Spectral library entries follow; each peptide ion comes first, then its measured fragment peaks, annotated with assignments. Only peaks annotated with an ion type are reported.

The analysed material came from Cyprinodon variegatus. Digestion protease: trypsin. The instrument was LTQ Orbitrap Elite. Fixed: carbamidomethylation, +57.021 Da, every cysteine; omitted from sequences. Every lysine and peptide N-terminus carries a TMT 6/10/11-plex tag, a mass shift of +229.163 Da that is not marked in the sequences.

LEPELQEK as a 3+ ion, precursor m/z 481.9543
101.070 : 957 <Q immonium>
102.055 : 588 <E immonium>
199.107 : 416 <internal EP-CO>
227.102 : 545 <internal EP>
230.170 : 4463 <tag ion>
242.149 : 261 <internal LQ>
308.186 : 848 <y3-H2O^2>
315.258 : 1158 <a1>
343.254 : 2854 <b1>
376.276 : 3643 <y1>
444.303 : 1700 <a2>
454.285 : 516 <b2-H2O>
472.297 : 10000 <b2>
487.306 : 965 <y2-H2O>
505.318 : 4792 <y2>
569.350 : 1731 <b3>
616.348 : 2883 <y3-NH3>
633.376 : 1592 <y3>
670.397 : 3508 <a4>
698.392 : 7227 <b4>
811.471 : 323 <b5>
Posterior probability: 0.99

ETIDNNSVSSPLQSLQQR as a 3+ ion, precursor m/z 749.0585
175.119 : 2548 <y1>
230.171 : 10000 <tag ion>
359.212 : 1565 <b1>
460.259 : 4195 <b2>
573.344 : 1612 <b3>
631.350 : 1680 <y5>
688.369 : 6575 <b4>
759.410 : 1536 <y6>
802.417 : 5773 <b5>
916.456 : 3346 <b6>
969.543 : 7652 <y8>
985.478 : 2013 <b7-H2O>
1003.487 : 1995 <b7>
1056.575 : 1340 <y9>
1102.550 : 3019 <b8>
1143.608 : 9707 <y10>
1189.575 : 1226 <b9>
1276.628 : 4359 <b10>
Posterior probability: 0.99

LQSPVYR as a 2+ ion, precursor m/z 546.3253
101.071 : 626 <Q immonium>
112.087 : 571 <R-NH3 immonium>
136.076 : 5352 <Y immonium>
175.119 : 6979 <y1>
230.170 : 7665 <tag ion>
284.161 : 989 <internal SPV>
315.259 : 2650 <a1>
321.156 : 4513 <y2-NH3>
338.182 : 1320 <y2>
343.254 : 2874 <b1>
360.192 : 676 <internal PVY>
443.317 : 491 <a2>
471.313 : 6336 <b2>
517.277 : 3263 <y4-NH3>
530.349 : 2857 <a3>
534.303 : 2635 <y4>
540.334 : 3287 <b3-H2O>
558.345 : 10000 <b3>
604.307 : 657 <y5-NH3>
621.336 : 2005 <y5>
637.389 : 557 <b4-H2O>
655.398 : 442 <b4>
726.472 : 3150 <a5>
732.366 : 747 <y6-NH3>
749.394 : 2768 <y6>
754.466 : 2943 <b5>
1091.641 : 9798 <parent>
Posterior probability: 0.99